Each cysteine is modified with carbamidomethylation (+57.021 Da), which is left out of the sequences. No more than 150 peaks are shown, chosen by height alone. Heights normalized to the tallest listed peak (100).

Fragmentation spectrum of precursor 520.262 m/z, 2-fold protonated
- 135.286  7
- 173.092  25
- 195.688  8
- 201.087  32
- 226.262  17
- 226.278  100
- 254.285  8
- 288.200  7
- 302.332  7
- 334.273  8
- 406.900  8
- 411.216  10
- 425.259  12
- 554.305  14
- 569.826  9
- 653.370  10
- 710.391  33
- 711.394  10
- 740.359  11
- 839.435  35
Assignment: AEEGVEHLR
Assignment confidence: very high
Modifications: none
Backbone bonds with an ion: 6 of 8
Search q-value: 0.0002
Species: Chlamydomonas reinhardtii
Measured neutral mass: 1038.509 Da
Order not fixed by the main ion series: A1-E2, L8-R9
Explained peaks: 173.092: a2, 201.087: b2, 288.200: y2, 411.216: y7-H2O++, 425.259: y3, 554.305: y4, 653.370: y5, 710.391: y6, 711.394: y6 isotope, 839.435: y7

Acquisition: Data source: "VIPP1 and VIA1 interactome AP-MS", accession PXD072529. The study covers Synechocystis sp. PCC 6803 and Chlamydomonas reinhardtii. Proteins were subjected to digestion with trypsin. These are HCD spectra.